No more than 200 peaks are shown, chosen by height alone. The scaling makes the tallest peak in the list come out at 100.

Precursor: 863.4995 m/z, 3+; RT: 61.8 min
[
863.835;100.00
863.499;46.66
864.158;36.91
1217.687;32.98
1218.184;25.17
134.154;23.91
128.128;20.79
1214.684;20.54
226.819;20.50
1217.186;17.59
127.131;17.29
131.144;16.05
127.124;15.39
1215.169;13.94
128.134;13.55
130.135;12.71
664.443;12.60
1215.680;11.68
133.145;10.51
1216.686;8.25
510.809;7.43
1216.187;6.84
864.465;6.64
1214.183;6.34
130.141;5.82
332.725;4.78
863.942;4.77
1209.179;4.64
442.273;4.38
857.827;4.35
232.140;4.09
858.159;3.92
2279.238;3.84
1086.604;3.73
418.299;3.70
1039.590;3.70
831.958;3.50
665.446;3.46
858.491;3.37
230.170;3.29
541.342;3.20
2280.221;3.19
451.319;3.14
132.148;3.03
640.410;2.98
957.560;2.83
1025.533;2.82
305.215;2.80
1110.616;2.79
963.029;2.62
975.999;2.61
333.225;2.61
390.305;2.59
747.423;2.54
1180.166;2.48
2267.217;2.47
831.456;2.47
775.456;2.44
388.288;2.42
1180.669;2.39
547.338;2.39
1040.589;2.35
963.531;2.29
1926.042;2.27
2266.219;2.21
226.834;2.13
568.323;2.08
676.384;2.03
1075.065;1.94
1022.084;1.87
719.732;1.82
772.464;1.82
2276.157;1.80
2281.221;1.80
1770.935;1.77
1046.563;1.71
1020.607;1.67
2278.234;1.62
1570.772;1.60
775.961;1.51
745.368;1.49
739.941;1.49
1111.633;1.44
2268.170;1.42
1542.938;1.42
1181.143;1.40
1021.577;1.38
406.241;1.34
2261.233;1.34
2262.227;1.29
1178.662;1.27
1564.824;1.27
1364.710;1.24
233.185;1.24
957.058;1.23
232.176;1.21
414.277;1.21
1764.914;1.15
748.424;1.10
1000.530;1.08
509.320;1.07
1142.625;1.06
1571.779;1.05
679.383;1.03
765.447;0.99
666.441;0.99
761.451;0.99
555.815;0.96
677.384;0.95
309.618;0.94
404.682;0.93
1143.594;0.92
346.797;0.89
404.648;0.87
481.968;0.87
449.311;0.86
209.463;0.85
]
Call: [TMTpro]-IEEALGEK[TMTpro]APYN[Deamidated]GRK[TMTpro] 99%
Share of listed intensity explained: 52%
Bond coverage: 9 of 14
Ions assigned: [(451.32, "y1"), (664.44, "y3"), (332.73, "y3^2"), (1039.59, "y6"), (1110.62, "y7"), (555.82, "y7^2"), (1542.94, "y8"), (957.06, "y12^2"), (1021.58, "y13^2"), (418.30, "b1"), (547.34, "b2"), (676.38, "b3"), (747.42, "b4"), (1046.56, "b7"), (739.94, "b8^2"), (775.46, "b9^2"), (963.03, "b12^2"), (390.31, "a1"), (857.83, "parent-NH3^3"), (863.50, "parent^3"), (305.22, "intact tag"), (127.12, "reporter ion"), (127.13, "reporter ion"), (128.13, "reporter ion"), (128.13, "reporter ion"), (130.14, "reporter ion"), (130.14, "reporter ion"), (131.14, "reporter ion"), (132.15, "reporter ion"), (133.15, "reporter ion"), (134.15, "reporter ion"), (333.23, "y3^2 isotope"), (665.45, "y3 isotope"), (677.38, "b3 isotope"), (748.42, "b4 isotope"), (775.96, "b9^2 isotope"), (858.16, "parent-NH3^3 isotope"), (858.49, "parent-NH3^3 2nd isotope"), (863.84, "parent^3 isotope"), (963.53, "b12^2 isotope"), (1022.08, "y13^2 isotope"), (1040.59, "y6 isotope")]

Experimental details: enzyme=trypsin. Data were collected on Orbitrap Fusion Lumos.